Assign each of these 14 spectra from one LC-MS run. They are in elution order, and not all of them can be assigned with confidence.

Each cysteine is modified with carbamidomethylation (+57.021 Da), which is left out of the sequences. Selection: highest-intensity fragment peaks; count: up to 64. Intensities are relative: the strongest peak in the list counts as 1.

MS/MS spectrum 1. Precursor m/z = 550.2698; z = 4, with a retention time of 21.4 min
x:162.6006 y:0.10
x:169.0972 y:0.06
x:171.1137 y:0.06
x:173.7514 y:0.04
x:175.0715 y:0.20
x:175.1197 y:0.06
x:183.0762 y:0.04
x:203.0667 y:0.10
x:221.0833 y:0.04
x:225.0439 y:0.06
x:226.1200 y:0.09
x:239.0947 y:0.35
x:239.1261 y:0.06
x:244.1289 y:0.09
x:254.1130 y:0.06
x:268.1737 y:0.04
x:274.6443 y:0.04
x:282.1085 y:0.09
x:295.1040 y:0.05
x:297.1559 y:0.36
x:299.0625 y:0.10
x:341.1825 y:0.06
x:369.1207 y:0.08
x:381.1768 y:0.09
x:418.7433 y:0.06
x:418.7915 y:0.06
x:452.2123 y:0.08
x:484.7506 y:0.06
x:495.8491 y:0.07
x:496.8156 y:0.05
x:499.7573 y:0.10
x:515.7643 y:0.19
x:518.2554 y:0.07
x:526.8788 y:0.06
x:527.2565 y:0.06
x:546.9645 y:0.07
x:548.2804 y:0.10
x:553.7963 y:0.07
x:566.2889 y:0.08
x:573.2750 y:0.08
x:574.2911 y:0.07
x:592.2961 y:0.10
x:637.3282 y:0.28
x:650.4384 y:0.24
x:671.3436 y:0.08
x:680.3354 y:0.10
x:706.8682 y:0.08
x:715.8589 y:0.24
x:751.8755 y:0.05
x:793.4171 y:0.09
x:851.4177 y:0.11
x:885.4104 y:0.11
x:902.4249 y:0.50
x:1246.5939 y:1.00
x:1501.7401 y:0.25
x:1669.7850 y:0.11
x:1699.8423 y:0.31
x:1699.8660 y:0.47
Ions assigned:
902.4249 → y8
515.7643 → y9²⁺ +K
573.2750 → y10²⁺ +D
1246.5939 → y11 +T
680.3354 → y12²⁺ +I
715.8589 → y13²⁺ +A
1501.7401 → y14 +A
1699.8423 → y16 +PT
499.7573 → y19⁴⁺ +PAQ
203.0667 → b2 +DS
244.1289 → y4-NH3²⁺
885.4104 → y8-NH3
671.3436 → y12-H2O²⁺
706.8682 → y13-H2O²⁺
282.1085 → b3-H2O
175.0715 → a2
169.0972 → int(PA)
226.1200 → int(QP)
297.1559 → int(PAQ)
341.1825 → int(DKP)
566.2889 → int(PAQPTA)
ID: DSPAQPTAAITDKPDGEKKND, good

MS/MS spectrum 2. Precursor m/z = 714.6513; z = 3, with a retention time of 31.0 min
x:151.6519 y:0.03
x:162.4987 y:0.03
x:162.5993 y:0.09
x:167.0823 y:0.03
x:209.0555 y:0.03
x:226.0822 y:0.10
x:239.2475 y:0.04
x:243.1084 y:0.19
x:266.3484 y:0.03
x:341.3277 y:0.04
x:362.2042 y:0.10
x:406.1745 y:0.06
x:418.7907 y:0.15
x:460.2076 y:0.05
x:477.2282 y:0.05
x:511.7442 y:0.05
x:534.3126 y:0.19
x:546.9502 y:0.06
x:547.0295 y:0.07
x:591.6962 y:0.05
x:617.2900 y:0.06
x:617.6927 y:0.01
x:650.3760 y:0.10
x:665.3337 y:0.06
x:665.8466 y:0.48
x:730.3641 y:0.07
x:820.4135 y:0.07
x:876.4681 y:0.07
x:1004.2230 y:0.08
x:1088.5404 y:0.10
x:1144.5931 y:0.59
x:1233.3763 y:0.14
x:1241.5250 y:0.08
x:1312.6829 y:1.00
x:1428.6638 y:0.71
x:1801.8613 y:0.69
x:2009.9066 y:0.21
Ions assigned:
534.3126 → y4
876.4681 → y7 +VQD
1088.5404 → y9 +PD
243.1084 → b2 +NQ
406.1745 → b3 +Y
1801.8613 → y16-H3PO4
2009.9066 → y17-H2O
226.0822 → b2-NH3
ID: NQYGSSHS(+79.97)LPDVQDHHIK, tentative; NQYGSS(+79.97)HSLPDVQDHHIK, speculative; NQYGS(+79.97)SHSLPDVQDHHIK, speculative
The peaks do not settle the modification site.

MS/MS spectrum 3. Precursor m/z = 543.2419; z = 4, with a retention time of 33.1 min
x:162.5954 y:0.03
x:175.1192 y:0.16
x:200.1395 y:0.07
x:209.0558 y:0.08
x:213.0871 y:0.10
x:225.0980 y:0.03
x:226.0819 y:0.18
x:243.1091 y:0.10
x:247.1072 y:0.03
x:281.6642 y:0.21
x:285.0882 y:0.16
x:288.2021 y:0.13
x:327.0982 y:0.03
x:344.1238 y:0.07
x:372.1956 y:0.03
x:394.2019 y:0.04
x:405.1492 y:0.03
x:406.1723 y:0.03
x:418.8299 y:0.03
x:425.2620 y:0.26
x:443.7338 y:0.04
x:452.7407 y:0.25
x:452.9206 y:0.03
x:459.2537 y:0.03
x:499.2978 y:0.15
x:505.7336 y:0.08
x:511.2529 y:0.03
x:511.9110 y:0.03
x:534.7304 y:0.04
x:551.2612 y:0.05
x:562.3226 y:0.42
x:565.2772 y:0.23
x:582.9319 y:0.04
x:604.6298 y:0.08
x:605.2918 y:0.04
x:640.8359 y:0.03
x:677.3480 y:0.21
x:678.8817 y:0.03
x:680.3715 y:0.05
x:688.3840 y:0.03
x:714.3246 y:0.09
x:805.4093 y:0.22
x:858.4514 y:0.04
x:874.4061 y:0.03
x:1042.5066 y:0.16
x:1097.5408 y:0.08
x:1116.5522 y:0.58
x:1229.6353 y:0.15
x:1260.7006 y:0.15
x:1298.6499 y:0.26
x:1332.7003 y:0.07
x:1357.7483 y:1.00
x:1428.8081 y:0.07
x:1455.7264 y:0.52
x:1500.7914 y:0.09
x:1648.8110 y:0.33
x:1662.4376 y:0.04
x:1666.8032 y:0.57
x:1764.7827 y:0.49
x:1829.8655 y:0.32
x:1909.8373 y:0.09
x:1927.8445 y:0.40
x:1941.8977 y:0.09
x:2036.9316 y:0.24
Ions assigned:
175.1192 → y1 +R
288.2021 → y2 +I
425.2620 → y3 +H
562.3226 → y4 +H
281.6642 → y4²⁺
677.3480 → y5 +D
805.4093 → y6 +Q
452.7407 → y7²⁺ +V
1116.5522 → y9 +PD
1229.6353 → y10 +L
1764.7827 → y15
1927.8445 → y16 +Y
243.1091 → b2 +NQ
406.1723 → b3 +Y
394.2019 → y6-H2O²⁺
443.7338 → y7-H2O²⁺
1298.6499 → y11-H3PO4
1666.8032 → y15-H3PO4
1829.8655 → y16-H3PO4
1909.8373 → y16-H2O
225.0980 → b2-H2O
226.0819 → b2-NH3
213.0871 → int(PD)
ID: NQYGSSHS(+79.97)LPDVQDHHIR, tentative; NQYGS(+79.97)SHSLPDVQDHHIR, speculative; NQYGSS(+79.97)HSLPDVQDHHIR, speculative
The peaks do not settle the modification site.

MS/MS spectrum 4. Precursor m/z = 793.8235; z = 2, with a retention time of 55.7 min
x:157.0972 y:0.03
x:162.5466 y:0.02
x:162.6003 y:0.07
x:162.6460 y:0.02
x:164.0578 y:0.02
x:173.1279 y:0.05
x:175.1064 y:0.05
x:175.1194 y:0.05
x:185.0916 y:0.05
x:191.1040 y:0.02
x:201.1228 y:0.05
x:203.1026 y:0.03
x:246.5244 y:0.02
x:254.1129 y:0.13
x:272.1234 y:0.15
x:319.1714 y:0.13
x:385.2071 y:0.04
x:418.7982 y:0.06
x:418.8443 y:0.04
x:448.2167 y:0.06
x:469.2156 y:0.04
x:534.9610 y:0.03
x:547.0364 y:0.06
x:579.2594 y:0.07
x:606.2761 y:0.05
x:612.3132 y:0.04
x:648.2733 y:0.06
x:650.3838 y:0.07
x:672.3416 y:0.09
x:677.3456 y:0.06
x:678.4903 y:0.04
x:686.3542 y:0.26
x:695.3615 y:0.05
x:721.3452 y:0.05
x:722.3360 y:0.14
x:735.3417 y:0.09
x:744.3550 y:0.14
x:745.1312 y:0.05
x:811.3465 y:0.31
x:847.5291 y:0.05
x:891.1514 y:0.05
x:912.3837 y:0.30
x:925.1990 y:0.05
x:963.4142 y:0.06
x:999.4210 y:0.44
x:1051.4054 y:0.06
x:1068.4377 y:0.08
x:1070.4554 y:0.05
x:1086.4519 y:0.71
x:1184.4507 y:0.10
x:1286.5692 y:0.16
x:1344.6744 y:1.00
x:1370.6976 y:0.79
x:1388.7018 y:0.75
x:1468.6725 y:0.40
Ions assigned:
175.1194 → y1 +R
319.1714 → y3 +GS
448.2167 → y4 +E
579.2594 → y5 +M
1184.4507 → y10
203.1026 → b2 +TT
648.2733 → y6-H3PO4
811.3465 → y7-H3PO4
912.3837 → y8-H3PO4
999.4210 → y9-H3PO4
1086.4519 → y10-H3PO4
1286.5692 → y12-H3PO4
185.0916 → b2-H2O
272.1234 → b3-H2O
385.2071 → b4-H2O
175.1064 → a2
ID: TTSLSSTYS(+79.97)MEGSR, firm

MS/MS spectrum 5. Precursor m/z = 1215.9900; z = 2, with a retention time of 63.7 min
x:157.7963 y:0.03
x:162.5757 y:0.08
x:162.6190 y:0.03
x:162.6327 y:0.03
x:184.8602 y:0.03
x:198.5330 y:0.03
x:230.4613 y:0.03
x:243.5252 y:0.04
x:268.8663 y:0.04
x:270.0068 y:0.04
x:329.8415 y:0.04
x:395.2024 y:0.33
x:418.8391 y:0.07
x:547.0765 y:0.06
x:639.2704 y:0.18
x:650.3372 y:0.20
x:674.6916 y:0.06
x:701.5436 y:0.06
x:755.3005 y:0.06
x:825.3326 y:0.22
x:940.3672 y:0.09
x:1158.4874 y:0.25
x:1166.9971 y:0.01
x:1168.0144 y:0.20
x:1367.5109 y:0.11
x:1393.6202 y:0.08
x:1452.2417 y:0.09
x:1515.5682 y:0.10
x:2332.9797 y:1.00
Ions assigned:
395.2024 → y3 +YGR
639.2704 → y5 +ED
825.3326 → y7 +AD
940.3672 → y8 +D
1367.5109 → y12-H3PO4
1393.6202 → b12-H3PO4
1166.9971 → precursor-H3PO4²⁺
ID: KVVNYSQFNES(+79.97)DDADEDYGR, fair; KVVNYS(+79.97)QFNESDDADEDYGR, speculative
The peaks do not settle the modification site.

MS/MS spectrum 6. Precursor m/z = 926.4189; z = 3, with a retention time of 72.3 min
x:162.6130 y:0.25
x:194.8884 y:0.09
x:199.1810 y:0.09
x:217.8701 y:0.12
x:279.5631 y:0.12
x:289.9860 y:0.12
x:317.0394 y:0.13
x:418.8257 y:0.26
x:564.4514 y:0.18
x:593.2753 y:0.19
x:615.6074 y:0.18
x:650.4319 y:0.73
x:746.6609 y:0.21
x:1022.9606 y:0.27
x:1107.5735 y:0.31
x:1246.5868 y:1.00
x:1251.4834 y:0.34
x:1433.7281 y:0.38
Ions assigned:
593.2753 → y5
1246.5868 → y11
1107.5735 → b9
ID: HKEVEEELLES(+79.97)QPEEAVQSEETK, tentative

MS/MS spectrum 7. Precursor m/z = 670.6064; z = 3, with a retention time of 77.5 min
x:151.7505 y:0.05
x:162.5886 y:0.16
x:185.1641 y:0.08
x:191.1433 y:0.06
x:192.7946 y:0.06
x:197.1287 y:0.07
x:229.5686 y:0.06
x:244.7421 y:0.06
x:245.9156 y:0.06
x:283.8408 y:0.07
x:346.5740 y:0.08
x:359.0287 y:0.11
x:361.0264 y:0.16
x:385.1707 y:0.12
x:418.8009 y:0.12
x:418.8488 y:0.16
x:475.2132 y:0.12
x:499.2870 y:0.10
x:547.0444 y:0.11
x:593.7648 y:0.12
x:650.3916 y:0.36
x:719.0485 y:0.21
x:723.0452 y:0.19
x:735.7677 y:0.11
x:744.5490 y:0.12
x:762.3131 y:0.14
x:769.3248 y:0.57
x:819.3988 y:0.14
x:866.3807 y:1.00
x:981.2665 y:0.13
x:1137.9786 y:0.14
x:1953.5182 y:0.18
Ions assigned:
769.3248 → y6
385.1707 → y6²⁺
866.3807 → y7 +P
475.2132 → y8-H3PO4²⁺
ID: TPGSTAIT(+79.97)PGT(+79.97)PPSYSCR, speculative; T(+79.97)PGSTAITPGT(+79.97)PPSYSCR, speculative; T(+79.97)PGSTAIT(+79.97)PGTPPSYSCR, speculative
The peaks do not settle the modification site.

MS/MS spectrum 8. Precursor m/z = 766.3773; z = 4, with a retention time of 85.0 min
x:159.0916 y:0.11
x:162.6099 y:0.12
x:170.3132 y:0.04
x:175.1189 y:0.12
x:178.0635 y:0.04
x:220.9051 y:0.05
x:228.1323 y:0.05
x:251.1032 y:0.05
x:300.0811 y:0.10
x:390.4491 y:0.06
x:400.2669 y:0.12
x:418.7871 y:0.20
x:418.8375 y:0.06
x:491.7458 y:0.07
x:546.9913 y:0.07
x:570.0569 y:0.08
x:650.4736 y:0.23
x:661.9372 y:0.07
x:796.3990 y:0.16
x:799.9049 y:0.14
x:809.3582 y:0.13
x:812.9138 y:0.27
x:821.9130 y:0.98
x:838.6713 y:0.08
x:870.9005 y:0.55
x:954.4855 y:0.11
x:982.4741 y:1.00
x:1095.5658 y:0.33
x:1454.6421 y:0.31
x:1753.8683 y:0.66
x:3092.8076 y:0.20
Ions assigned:
175.1189 → y1 +R
400.2669 → y3 +PK
870.9005 → y16²⁺
796.3990 → b7
982.4741 → b8 +W
491.7458 → b8²⁺
1095.5658 → b9 +I
821.9130 → y16-H3PO4²⁺
954.4855 → a8
228.1323 → int(VQ)
159.0916 → imm. W
ID: LVHPDYAWIVQPSSGAAYERPGTS(+79.97)PKR, tentative; LVHPDYAWIVQPSS(+79.97)GAAYERPGTSPKR, speculative
The peaks do not settle the modification site.

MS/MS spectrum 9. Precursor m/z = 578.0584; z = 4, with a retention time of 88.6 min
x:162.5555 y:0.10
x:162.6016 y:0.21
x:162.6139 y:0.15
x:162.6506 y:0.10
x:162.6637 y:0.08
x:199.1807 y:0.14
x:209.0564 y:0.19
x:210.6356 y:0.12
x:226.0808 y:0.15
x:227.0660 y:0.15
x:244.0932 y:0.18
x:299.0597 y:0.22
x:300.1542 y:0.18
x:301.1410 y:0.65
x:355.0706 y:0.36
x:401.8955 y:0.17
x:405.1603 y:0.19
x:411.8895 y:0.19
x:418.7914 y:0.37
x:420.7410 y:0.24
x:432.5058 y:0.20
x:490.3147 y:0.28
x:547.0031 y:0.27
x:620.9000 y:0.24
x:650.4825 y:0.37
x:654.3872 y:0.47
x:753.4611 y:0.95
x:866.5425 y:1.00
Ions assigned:
654.3872 → y5
753.4611 → y6 +V
866.5425 → y7 +L
490.3147 → y8²⁺ +L
244.0932 → b2 +DQ
226.0808 → b2-H2O
227.0660 → b2-NH3
300.1542 → int(LAD)
ID: DQSDKSNQQLADLLVEHLKK, good

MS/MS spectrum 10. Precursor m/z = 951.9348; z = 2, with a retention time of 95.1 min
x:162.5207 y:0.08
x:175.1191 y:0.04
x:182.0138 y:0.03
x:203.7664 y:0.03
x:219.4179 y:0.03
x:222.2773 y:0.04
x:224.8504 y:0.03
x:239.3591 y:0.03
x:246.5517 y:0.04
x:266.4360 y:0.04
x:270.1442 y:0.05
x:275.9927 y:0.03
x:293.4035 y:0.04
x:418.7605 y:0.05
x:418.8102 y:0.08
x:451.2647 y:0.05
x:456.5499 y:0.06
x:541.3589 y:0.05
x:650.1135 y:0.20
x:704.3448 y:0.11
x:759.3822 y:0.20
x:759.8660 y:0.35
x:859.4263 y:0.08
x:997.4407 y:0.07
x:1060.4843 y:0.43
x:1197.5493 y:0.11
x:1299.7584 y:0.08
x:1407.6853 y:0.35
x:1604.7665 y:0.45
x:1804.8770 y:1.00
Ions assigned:
175.1191 → y1 +R
451.2647 → y3 +LY
1060.4843 → y8
1197.5493 → y9 +H
1407.6853 → y11 +PL
704.3448 → y11²⁺
759.8660 → y12-NH3²⁺
1604.7665 → y13-H3PO4
859.4263 → y14-H3PO4²⁺
270.1442 → b3-H3PO4
ID: SLS(+79.97)QPLHSEYTELYR, good; S(+79.97)LSQPLHSEYTELYR, speculative
The peaks do not settle the modification site.

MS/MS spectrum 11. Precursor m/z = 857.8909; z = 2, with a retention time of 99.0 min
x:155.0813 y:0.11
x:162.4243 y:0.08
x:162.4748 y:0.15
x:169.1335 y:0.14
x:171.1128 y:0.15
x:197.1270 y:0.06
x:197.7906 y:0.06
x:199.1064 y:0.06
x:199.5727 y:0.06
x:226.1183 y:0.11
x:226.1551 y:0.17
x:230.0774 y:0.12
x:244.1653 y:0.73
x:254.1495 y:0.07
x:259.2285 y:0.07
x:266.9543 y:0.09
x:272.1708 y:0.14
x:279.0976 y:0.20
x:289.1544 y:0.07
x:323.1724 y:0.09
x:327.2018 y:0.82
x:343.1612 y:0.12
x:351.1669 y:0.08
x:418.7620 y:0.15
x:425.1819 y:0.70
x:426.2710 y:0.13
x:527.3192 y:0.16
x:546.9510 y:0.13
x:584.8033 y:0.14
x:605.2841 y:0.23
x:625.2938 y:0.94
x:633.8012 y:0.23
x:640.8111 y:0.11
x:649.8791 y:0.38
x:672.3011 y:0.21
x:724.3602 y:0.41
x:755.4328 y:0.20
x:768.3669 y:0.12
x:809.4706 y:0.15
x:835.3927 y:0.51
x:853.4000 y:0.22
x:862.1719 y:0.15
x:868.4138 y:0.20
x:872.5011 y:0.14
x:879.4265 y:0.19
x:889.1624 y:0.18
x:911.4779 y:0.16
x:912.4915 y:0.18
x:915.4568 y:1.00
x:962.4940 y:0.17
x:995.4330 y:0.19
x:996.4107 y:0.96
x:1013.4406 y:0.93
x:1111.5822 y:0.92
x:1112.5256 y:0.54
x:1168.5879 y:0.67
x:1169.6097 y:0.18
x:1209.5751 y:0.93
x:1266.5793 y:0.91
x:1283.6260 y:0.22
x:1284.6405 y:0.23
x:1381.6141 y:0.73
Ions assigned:
244.1653 → y2 +PK
425.1819 → y3 +T(+79.97)
625.2938 → y5 +TV
724.3602 → y6 +V
853.4000 → y7 +E
1013.4406 → y8 +C
1112.5256 → y9 +V
1209.5751 → y10 +P
605.2841 → y10²⁺
1266.5793 → y11 +G
633.8012 → y11²⁺
1381.6141 → y12 +D
171.1128 → b2 +GL
226.1551 → y2-H2O
327.2018 → y3-H3PO4
426.2710 → y4-H3PO4
527.3192 → y5-H3PO4
755.4328 → y7-H3PO4
835.3927 → y7-H2O
915.4568 → y8-H3PO4
995.4330 → y8-H2O
996.4107 → y8-NH3
1111.5822 → y10-H3PO4
1168.5879 → y11-H3PO4
584.8033 → y11-H3PO4²⁺
1283.6260 → y12-H3PO4
155.0813 → int(GP)
169.1335 → int(PV-CO)
197.1270 → int(PV)
254.1495 → int(GPV)
279.0976 → int(YD)
1284.6405 → y12-H3PO4+i
ID: GLYDGPVCEVTVT(+79.97)PK, firm

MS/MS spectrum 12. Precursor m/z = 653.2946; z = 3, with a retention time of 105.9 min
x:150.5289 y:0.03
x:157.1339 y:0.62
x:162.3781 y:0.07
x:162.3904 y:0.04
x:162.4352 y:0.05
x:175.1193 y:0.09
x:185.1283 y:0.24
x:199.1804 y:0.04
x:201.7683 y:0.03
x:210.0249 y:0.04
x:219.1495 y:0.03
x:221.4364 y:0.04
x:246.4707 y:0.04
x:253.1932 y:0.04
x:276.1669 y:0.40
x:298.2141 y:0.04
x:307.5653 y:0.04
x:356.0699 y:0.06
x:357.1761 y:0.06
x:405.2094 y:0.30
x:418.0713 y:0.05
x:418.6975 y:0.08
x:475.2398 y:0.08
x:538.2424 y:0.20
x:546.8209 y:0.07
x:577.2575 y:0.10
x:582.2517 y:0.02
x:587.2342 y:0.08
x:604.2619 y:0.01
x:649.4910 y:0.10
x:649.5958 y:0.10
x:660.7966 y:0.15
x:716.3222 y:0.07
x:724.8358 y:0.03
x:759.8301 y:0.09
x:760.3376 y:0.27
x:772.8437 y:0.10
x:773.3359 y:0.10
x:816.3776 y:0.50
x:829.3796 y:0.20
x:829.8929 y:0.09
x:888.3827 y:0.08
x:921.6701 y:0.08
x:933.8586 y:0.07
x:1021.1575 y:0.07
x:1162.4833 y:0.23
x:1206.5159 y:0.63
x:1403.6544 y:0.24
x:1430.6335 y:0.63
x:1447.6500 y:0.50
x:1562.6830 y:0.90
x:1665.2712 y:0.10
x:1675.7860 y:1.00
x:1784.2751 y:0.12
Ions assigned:
175.1193 → y1 +R
276.1669 → y2 +T
405.2094 → y3 +E
577.2575 → y5 +GD
587.2342 → y10²⁺
185.1283 → b2 +AL
298.2141 → b3 +L
538.2424 → y10-H3PO4²⁺
1206.5159 → y11-H3PO4
1447.6500 → y13-H3PO4
1562.6830 → y14-H3PO4
1675.7860 → y15-H3PO4
157.1339 → a2
357.1761 → int(LDQ)
ID: ALLDQLMGTS(+79.97)RDGDETR, fair; ALLDQLMGT(+79.97)SRDGDETR, speculative
The peaks do not settle the modification site.

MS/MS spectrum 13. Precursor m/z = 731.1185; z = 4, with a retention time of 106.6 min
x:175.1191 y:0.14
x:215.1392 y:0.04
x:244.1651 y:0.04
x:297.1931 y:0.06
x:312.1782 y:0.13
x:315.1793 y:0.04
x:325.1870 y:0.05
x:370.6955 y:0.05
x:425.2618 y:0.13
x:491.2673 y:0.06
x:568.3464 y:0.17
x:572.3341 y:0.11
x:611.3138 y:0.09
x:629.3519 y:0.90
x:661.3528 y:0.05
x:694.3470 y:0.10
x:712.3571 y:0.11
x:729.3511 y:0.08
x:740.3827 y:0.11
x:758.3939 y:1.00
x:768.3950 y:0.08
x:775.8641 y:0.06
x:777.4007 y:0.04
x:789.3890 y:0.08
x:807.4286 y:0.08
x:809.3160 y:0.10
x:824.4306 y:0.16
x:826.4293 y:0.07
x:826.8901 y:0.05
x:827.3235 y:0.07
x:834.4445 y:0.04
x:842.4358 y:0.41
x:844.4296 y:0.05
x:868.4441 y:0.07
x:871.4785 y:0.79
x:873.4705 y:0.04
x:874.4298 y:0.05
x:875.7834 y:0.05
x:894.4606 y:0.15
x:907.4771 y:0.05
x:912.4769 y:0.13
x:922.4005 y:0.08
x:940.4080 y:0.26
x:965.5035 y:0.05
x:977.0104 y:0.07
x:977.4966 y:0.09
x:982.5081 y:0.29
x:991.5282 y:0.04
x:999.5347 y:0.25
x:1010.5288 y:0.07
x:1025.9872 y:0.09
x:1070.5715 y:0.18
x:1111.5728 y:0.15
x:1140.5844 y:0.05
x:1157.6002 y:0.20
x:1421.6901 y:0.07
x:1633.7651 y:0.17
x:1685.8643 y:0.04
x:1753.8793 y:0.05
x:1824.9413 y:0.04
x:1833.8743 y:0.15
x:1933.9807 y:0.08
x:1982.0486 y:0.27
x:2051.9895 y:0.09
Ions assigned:
175.1191 → y1 +R
312.1782 → y2 +H
425.2618 → y3 +L
572.3341 → y4 +F
629.3519 → y5 +G
315.1793 → y5²⁺
758.3939 → y6 +E
871.4785 → y7 +L
999.5347 → y8 +Q
1070.5715 → y9 +A
1157.6002 → y10 +S
1685.8643 → y15
907.4771 → y16²⁺ +K
1982.0486 → y18 +PA
991.5282 → y18²⁺
661.3528 → y18³⁺
827.3235 → b8
940.4080 → b9 +L
1421.6901 → b14
775.8641 → b15²⁺ +E
1025.9872 → b20²⁺
740.3827 → y6-H2O
370.6955 → y6-H2O²⁺
982.5081 → y8-NH3
491.2673 → y8-H2O²⁺
1140.5844 → y10-NH3
729.3511 → b8-H3PO4
809.3160 → b8-H2O
842.4358 → b9-H3PO4
922.4005 → b9-H2O
1010.5288 → b11-H3PO4
1633.7651 → b16-H2O
777.4007 → b16-H3PO4²⁺
1833.8743 → b18-H2O
1824.9413 → b19-H3PO4
977.0104 → b20-H3PO4²⁺
215.1392 → int(TL)
297.1931 → int(PAK)
611.3138 → int(PAKGQE)
ID: AKGS(+79.97)QSSTLPAKGQETLSAQLEGFLHR, tentative; AKGSQS(+79.97)STLPAKGQETLSAQLEGFLHR, speculative; AKGSQSS(+79.97)TLPAKGQETLSAQLEGFLHR, speculative
The peaks do not settle the modification site.

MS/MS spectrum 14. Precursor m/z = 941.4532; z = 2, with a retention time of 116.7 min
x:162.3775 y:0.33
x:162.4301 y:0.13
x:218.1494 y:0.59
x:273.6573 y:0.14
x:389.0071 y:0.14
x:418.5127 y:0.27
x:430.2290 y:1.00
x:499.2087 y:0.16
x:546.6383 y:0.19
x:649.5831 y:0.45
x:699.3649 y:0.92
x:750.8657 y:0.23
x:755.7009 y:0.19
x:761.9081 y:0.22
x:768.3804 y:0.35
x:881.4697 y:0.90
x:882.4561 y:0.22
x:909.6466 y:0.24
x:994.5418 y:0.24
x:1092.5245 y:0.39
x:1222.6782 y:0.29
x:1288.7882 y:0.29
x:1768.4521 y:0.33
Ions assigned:
218.1494 → y2 +AK
430.2290 → y4 +PD
699.3649 → y7 +PTA
1092.5245 → y10 +ILS(+79.97)
768.3804 → y8-H3PO4
881.4697 → y9-H3PO4
994.5418 → y10-H3PO4
1222.6782 → y12-H3PO4
ID: ASGQAFEVILS(+79.97)PTAPDAK, good

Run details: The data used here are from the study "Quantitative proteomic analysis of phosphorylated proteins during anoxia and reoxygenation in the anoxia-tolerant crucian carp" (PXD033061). Species of origin: Carassius carassius. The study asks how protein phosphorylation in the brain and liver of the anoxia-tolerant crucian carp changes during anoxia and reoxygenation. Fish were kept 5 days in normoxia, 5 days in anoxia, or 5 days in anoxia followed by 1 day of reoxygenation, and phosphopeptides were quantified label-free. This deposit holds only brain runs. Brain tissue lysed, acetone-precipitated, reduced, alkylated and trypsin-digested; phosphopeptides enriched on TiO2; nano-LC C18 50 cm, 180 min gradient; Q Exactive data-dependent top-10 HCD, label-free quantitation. Sample conditions: material: brain; extract: phosphopeptides (TiO2 enrichment). The proteins were cleaved with trypsin. MS used: Q Exactive.